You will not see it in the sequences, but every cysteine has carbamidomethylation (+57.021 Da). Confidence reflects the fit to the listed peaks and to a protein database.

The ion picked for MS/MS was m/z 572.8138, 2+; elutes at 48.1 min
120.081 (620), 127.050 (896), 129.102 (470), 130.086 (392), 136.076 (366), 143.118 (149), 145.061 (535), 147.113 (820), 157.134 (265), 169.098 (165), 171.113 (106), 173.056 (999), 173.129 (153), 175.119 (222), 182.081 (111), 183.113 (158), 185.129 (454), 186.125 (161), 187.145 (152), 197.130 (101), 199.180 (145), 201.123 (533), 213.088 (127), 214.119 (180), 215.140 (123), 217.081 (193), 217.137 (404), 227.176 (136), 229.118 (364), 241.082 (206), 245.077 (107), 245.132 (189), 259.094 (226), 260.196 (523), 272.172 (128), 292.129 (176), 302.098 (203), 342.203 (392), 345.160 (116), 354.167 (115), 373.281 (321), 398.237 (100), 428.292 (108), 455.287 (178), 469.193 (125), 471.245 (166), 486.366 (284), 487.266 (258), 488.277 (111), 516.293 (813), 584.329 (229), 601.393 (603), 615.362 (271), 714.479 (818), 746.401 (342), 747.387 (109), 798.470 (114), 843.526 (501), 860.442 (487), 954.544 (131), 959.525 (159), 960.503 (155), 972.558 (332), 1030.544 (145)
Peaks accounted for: y1-H2O at 129.102, y1-NH3 at 130.086, a2 at 145.061, y1 at 147.113, b2 at 173.056, y2 at 260.196, b3 at 302.098, internal LDL at 342.203, y3 at 373.281, internal LDLL at 455.287, internal ELDL at 471.245, y4 at 486.366, y5 at 601.393, y6 at 714.479, y7 at 843.526, y8-H2O at 954.544, y8 at 972.558
First choice: GDEELDLLIK (99%)
Modified residues: none | Matched intensity: 41% | Bonds covered: 8 of 9 | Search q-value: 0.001 | Measured neutral mass: 1143.613 Da | Residues the ladder does not order: G1-D2

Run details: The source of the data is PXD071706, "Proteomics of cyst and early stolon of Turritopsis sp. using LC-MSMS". Conditions of this sample: organism: Turritopsis sp; material: cyst; treatment: mechanical injury. The protein sample was treated with trypsin for digestion. Instrument = LTQ Orbitrap; fragmentation = HCD.